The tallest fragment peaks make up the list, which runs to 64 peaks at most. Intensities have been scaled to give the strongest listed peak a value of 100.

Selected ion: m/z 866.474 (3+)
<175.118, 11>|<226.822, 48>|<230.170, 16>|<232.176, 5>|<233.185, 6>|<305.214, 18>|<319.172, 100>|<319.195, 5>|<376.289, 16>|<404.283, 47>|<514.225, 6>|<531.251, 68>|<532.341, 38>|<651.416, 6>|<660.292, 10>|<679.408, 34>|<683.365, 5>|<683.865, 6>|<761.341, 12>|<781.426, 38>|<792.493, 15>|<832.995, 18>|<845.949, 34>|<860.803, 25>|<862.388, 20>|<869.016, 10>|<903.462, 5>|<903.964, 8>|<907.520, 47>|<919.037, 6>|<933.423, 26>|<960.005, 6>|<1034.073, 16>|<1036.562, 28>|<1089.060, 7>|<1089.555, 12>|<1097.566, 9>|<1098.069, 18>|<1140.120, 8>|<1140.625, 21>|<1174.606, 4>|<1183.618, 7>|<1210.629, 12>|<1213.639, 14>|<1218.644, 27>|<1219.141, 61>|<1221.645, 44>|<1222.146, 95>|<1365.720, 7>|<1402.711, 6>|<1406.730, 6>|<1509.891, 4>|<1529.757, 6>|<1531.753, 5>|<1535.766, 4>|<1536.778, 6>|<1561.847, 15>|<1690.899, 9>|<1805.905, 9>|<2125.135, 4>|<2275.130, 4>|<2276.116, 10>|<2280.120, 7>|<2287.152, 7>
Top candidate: (tmtpro)-VQFIDEPVK(tmtpro)ATTEPDGSR (prob. 99%)
Modified residues: a TMTpro tag on the N-terminus and a TMTpro tag on K9
Bonds covered: 14 of 17
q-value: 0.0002
Measured neutral mass: 2596.400 Da
Order not fixed by the main ion series: P7-V8, P14-D15, G16-S17
Labelled peaks:
ion	m/z
y3	319.172
y5	531.251
b1	404.283
b5	907.520
y12++	781.426
b2	532.341
b3	679.408
y13++	845.949
b6	1036.562
y9	933.423
prec-NH3+++	860.803
b15++ 13C	1140.625
y8	862.388
y17++ 13C	1098.069
b9++	832.995
whole tag	305.214
b13++	1034.073
a1	376.289
b4	792.493
y12	1561.847
y17-NH3++ 13C	1089.555
y7	761.341
y1	175.118
y6	660.292
y17++	1097.566
y13	1690.899
y14	1805.905
b15++	1140.120
y14++ 13C	903.964
y10	1365.720
y17-NH3++	1089.060
y10++ 13C	683.865
a3	651.416
y15++	960.005
y5-NH3	514.225
b11++	919.037
y14++	903.462
y10++	683.365

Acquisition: The peptides come from proteins digested with trypsin. Data were collected on Orbitrap Fusion Lumos.